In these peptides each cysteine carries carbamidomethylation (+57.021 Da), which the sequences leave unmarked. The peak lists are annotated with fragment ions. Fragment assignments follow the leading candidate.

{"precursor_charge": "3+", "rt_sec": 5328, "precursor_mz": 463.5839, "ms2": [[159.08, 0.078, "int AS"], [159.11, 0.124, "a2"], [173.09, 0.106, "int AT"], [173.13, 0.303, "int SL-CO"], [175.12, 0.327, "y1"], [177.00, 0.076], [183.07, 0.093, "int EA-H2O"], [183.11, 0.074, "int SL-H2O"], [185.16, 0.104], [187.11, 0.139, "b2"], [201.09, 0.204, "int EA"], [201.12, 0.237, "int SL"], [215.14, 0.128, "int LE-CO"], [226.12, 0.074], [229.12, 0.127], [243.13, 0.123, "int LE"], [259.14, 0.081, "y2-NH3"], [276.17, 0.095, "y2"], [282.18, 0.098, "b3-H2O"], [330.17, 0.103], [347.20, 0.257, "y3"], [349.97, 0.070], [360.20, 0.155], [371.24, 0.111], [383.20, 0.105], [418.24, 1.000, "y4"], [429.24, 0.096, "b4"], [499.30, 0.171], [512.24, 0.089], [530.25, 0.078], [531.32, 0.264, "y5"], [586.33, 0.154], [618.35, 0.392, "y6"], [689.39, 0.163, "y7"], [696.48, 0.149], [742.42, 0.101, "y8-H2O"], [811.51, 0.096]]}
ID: VSLEAEAASLAATR (near certain, 99%)
Molecular formula: C58H101N17O22 | Theoretical neutral mass: 1387.7307 Da | Backbone bonds with an ion: 9 of 13 | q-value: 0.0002 | Protein's organism: Cupriavidus metallidurans | Observed mass: 1387.730 Da | Order not shown by the fragments: V1-S2, L3-E4, A5-A7

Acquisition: In terms of species, the sample is from Cupriavidus metallidurans CH34. Recorded for this sample: medium: Tris-buffered mineral salt medium with sodium gluconate. Protease: trypsin. Fragmentation: HCD; instrument: Orbitrap Exploris 480.